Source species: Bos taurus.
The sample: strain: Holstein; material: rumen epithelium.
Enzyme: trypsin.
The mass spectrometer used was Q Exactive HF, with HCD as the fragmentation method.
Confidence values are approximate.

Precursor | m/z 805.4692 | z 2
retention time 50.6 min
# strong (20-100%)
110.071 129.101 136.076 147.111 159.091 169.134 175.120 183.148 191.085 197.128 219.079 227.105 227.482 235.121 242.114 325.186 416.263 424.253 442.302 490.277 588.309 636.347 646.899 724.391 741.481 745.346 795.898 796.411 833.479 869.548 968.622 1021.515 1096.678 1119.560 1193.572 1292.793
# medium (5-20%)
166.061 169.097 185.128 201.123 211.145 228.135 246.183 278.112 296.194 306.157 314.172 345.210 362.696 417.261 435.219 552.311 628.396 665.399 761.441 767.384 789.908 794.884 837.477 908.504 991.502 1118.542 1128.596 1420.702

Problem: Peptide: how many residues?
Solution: 15 residues long.

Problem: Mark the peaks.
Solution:
m/z 147.111: y1 +K
m/z 246.183: y2 +V
m/z 442.302: y4 +PV
m/z 628.396: y6 +SV
m/z 741.481: y7 +L
m/z 869.548: y8 +Q
m/z 968.622: y9 +V
m/z 1096.678: y10 +Q
m/z 1292.793: y12 +PV
m/z 646.899: y12++
m/z 219.079: b2 +SM
m/z 129.101: y1-H2O
m/z 191.085: a2
m/z 296.194: internal-VPV
m/z 325.186: internal-PVQ
m/z 424.253: internal-VPVQ
m/z 552.311: internal-PVQVQ
m/z 665.399: internal-PVQVQL

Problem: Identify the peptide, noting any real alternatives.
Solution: SMVPVQVQLSVPVVK
Posterior probability: 99%

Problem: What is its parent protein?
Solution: Regulator of chromosome condensation (RCC1, A0A3Q1LX10), residues 198 to 212.

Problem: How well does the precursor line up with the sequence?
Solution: Theoretical m/z = 805.4709, thus error = -2.1 ppm.

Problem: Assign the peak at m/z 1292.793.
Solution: That peak, m/z 1292.793, is y12: the last 12 residues (PVQVQLSVPVVK), charge 1+.

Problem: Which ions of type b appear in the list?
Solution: b2.